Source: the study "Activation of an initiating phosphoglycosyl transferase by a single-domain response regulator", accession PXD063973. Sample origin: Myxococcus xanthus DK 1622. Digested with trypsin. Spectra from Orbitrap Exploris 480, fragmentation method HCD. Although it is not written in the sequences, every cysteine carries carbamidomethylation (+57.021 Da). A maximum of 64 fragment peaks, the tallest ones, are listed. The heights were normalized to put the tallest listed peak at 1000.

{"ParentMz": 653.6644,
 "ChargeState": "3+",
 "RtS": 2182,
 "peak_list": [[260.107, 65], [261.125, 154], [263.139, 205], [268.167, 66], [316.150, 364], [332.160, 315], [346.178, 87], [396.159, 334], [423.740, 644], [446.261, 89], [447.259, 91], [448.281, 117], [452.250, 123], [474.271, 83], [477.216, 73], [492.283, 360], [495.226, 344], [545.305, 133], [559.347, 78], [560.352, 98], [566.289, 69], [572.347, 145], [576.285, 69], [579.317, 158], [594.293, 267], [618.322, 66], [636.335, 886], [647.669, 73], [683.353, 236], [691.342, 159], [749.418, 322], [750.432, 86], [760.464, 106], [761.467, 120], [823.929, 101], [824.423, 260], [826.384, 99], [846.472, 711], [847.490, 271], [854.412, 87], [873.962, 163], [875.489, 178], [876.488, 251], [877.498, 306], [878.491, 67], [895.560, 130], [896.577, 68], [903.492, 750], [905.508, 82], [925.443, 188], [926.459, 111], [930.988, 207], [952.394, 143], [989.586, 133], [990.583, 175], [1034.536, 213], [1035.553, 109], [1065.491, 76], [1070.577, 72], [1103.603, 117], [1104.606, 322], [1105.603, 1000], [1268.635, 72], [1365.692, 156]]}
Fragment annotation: {"260.107": "int. AMG", "261.125": "int. PY", "263.139": "int. YV", "268.167": "int. GPI", "332.160": "int. PYA", "346.178": "int. PFT", "396.159": "b3", "423.740": "y8(2+)", "452.250": "y9(2+)", "474.271": "y4-H2O", "477.216": "b4-H2O", "492.283": "y4", "495.226": "b4", "576.285": "b5-H2O", "579.317": "y5", "594.293": "b5", "618.322": "y6-H2O", "636.335": "y6", "647.669": "parent-H2O(3+)", "683.353": "y13(2+)", "691.342": "b6", "749.418": "y7", "846.472": "y8", "854.412": "b7", "903.492": "y9", "925.443": "b8", "1034.536": "y10", "1268.635": "y12", "1365.692": "y13"}
Likeliest peptide: TMYVVPYAMGPIGSPFTK
How sure: 99%
PTMs: none
Chemical formula: C92H139N19O24S2
Bonds covered: 12 of 17
Protein's organism: Myxococcus xanthus
Residues whose order the peaks leave open: T1-Y3, P15-K18